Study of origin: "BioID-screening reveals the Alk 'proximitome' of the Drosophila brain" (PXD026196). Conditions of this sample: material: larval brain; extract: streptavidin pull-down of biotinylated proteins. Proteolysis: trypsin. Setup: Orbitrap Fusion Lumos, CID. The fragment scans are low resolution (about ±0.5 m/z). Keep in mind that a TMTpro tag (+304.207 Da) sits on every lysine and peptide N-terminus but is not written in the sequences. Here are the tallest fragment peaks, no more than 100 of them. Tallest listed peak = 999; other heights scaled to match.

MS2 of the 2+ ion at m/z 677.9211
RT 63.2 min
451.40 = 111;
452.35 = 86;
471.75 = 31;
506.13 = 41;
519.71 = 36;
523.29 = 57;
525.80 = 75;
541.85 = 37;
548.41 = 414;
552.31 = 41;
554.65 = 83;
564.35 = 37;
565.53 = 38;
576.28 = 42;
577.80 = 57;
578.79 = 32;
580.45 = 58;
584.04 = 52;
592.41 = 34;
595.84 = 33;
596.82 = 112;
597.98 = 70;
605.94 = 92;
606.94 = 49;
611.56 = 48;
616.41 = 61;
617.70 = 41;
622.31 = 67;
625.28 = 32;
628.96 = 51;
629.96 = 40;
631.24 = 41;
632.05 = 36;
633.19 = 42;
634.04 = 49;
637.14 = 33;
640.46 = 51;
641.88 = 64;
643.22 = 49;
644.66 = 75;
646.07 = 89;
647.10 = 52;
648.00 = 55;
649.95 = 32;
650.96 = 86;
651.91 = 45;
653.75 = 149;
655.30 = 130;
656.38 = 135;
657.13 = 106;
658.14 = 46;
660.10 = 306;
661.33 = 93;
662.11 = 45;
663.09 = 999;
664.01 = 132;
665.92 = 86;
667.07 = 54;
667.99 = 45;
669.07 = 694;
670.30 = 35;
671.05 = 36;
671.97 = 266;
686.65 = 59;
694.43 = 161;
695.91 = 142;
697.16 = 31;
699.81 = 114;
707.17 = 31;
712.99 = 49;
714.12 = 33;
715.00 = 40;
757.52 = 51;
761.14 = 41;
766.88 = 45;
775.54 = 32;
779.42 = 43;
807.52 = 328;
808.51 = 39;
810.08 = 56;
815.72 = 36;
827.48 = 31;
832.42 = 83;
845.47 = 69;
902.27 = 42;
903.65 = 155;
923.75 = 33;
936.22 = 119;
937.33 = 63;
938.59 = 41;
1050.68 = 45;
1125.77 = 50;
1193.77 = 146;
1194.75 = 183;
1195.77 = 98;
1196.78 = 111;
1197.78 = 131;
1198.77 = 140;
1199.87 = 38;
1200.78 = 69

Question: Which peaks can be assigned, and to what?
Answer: 451.40 [y1 +K], 548.41 [y2 +P], 775.54 [y4 +NI], 832.42 [y5 +G], 903.65 [y6 +A], 452.35 [b1 +F], 523.29 [b2 +A], 580.45 [b3 +G], 694.43 [b4 +N], 807.52 [b5 +I], 552.31 [a3], 669.07 [precursor-H2O^2+], 808.51 [b5 isotope]

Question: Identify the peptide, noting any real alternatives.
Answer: FAGNIPK
Reliability: 0.95

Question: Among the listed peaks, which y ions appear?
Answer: y1, y2, y4, y5 and y6.

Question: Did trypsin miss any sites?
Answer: No missed cleavages.

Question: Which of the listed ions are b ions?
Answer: b1, b2, b3, b4 and b5.

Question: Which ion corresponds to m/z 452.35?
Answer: At m/z 452.35: b1, corresponding to the first residue (F), charge 1+.